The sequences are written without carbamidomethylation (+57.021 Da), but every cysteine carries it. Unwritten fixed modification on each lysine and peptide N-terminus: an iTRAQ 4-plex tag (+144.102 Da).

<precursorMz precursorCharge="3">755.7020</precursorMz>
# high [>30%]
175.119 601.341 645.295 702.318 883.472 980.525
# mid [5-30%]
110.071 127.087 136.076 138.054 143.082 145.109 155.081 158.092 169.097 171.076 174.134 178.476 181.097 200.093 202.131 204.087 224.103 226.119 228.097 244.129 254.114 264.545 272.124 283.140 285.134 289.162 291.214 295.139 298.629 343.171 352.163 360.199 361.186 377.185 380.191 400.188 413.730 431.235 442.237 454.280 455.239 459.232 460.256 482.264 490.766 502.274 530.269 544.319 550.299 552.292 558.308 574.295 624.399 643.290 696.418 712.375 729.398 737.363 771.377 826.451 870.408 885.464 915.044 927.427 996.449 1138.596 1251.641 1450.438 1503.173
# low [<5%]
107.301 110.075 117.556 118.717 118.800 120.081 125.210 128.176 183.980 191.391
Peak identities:
y1 +R	175.12
y3 +GQ	360.20
y4 +A	431.24
y5 +I	544.32
y6 +G	601.34
y7 +Q	729.40
y8 +P	826.45
y8 2+	413.73
y9 +G	883.47
y9 2+	442.24
y10 +P	980.53
y10 2+	490.77
y12 +GT	1138.60
y13 +P[Oxidation]	1251.64
b1 +G	202.13
b2 +S	289.16
b4 +P[Oxidation]G	459.23
b5 +A	530.27
b6 +D	645.30
b7 +G	702.32
b9 +PA	870.41
b10 +G	927.43
y1-NH3	158.09
y3-NH3	343.17
y7-NH3	712.38
b11-H2O	996.45
a1	174.13
a5	502.27
int GP-CO	127.09
int P[Oxidation]G-CO	143.08
int GP	155.08
int PA	169.10
int P[Oxidation]G	171.08
int PQ	226.12
int P[Oxidation]GT-H2O	254.11
int P[Oxidation]GT	272.12
int GPQ	283.14
int PGPQ	380.19
int PGPQGI	550.30
cleaved tag	145.11
Rank 1: GSP[Oxidation]GADGPAGSP[Oxidation]GTPGPQGIAGQR - 75%; else something unlisted - 25%

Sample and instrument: Sample source (organism): Mus musculus. Conditions of this sample: material: sperm; itraq mix: Cmtm4 knockout and wild type. The sample was digested using trypsin. Spectrometer: Q Exactive.